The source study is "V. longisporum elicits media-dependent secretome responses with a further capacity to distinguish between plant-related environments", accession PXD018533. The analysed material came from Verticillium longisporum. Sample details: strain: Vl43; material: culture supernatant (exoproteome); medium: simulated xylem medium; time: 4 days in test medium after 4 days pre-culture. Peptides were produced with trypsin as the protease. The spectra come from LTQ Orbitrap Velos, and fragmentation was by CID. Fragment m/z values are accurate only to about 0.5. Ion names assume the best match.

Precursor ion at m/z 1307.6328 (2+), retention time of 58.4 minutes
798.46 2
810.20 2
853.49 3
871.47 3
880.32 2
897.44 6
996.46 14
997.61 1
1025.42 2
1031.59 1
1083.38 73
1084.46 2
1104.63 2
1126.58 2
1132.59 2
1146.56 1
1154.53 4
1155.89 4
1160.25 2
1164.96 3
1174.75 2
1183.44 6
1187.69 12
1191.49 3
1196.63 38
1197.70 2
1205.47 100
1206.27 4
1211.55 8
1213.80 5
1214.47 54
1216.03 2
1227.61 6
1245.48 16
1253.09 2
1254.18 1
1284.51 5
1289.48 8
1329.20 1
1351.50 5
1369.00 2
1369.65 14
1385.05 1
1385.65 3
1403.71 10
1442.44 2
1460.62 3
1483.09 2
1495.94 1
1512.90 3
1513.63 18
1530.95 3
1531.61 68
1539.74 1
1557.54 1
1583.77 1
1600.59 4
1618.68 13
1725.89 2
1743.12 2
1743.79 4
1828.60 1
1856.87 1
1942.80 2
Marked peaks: 996.46 -> y10; 1083.38 -> y11; 1154.53 -> y12; 1211.55 -> y13; 1369.65 -> y15; 1743.79 -> y18; 871.47 -> b8; 1245.48 -> b11; 1403.71 -> b13; 1460.62 -> b14; 1531.61 -> b15; 1618.68 -> b16; 1351.50 -> y15-H2O; 853.49 -> b8-H2O; 1227.61 -> b11-H2O; 1284.51 -> b12-H2O; 1385.65 -> b13-H2O; 1513.63 -> b15-H2O; 1600.59 -> b16-H2O; 997.61 -> y10 13C; 1084.46 -> y11 13C
Possible identities:
  TTPETDLIC(cam)TLGTGASPLNAGEEVPA (confidence 0.90)
Error: +1.2 ppm; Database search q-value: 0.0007; Neutral mass: 2613.251 Da; Cleavage: one end was not made by the enzyme